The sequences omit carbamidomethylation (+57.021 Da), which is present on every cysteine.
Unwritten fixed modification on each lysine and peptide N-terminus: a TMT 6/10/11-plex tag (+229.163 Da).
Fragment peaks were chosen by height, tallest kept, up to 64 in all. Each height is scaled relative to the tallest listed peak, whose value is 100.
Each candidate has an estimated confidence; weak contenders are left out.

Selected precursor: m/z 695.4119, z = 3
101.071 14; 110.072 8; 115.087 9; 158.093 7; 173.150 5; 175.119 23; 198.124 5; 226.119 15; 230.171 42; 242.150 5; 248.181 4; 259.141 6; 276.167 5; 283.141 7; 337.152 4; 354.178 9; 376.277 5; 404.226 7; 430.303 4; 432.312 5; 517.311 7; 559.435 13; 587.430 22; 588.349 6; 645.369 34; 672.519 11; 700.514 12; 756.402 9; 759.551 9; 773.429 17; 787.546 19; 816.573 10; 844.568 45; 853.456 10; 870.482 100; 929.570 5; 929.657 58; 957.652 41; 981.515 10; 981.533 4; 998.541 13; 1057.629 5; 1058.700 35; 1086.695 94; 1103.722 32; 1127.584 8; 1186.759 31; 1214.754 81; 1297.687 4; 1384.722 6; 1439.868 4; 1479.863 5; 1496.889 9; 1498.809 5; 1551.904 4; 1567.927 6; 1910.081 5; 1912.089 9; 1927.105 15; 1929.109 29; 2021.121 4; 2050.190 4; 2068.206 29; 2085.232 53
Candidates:
1. KLSGLEQPQGALQTR [0.99]
Monoisotopic mass: 2083.2155 Da
Matched intensity: 78%
Backbone bonds with an ion: 14 of 14
Protein match: WD repeat-containing protein 74 (WDR74, Q6RFH5)
Protein's organism: Homo sapiens
Observed mass: 2083.214 Da
Residues the ladder does not order: none
Interpreted peaks: 175.119 y1 | 276.167 y2 | 404.226 y3 | 517.311 y4 | 588.349 y5 | 645.369 y6 | 773.429 y7 | 870.482 y8 | 998.541 y9 | 1127.584 y10 | 1297.687 y12 | 1384.722 y13 | 587.430 b1 | 700.514 b2 | 787.546 b3 | 844.568 b4 | 957.652 b5 | 1086.695 b6 | 1214.754 b7 | 1439.868 b9 | 1496.889 b10 | 1567.927 b11 | 158.093 y1-17 | 259.141 y2-17 | 756.402 y7-17 | 853.456 y8-17 | 981.515 y9-17 | 1479.863 b10-17 | 559.435 a1 | 672.519 a2 | 759.551 a3 | 816.573 a4 | 929.657 a5 | 1058.700 a6 | 1186.759 a7 | 198.124 internal-QP-28 | 226.119 internal-QP | 242.150 internal-LQ | 283.141 internal-PQG | 354.178 internal-QPQ | 101.071 imm(Q) | 230.171 whole tag

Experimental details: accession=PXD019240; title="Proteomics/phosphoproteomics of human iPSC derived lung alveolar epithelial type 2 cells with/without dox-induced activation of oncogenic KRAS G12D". The biological material was derived from Homo sapiens. The peptides result from digestion with trypsin. The experiment used Q Exactive HF-X as its mass spectrometer. Multiply charged fragments may be listed at their singly charged m/z, since the data were charge-deconvoluted.